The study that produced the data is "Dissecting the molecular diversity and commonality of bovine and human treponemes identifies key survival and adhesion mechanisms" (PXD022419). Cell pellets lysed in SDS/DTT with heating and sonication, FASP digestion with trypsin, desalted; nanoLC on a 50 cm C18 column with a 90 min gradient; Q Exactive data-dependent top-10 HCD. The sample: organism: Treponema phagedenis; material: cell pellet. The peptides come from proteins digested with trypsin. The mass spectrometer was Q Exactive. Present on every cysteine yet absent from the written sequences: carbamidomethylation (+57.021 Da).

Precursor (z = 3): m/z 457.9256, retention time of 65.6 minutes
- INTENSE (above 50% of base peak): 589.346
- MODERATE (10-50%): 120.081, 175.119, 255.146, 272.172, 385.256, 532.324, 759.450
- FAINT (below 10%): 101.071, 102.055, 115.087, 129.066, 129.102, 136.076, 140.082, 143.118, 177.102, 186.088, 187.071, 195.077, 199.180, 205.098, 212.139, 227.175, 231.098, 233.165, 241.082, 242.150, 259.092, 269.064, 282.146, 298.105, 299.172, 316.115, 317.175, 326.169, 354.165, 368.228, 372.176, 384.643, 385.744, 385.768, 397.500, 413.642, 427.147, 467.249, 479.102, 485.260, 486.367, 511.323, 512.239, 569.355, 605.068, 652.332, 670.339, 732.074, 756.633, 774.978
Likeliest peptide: EEILQGIGFIPR [firm, 99%]
Chemical formula: C63H102N16O18; Calculated monoisotopic mass: 1370.7558 Da; Mass error: -0.6 ppm; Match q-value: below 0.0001; Neutral mass: 1370.755 Da
Fragment annotation: 175.119: y1, 272.172: y2, 385.256: y3, 532.324: y4, 589.346: y5, 759.450: y7, 259.092: b2, 372.176: b3, 485.260: b4, 670.339: b6, 255.146: y2-NH3, 368.228: y3-NH3, 241.082: b2-H2O, 354.165: b3-H2O, 467.249: b4-H2O, 652.332: b6-H2O, 102.055: a1, 231.098: a2, 177.102: internal GF-CO, 186.088: internal QG, 199.180: internal IL-CO, 205.098: internal GF, 227.175: internal IL, 242.150: internal LQ, 299.172: internal LQG, 101.071: immonium Q, 120.081: immonium F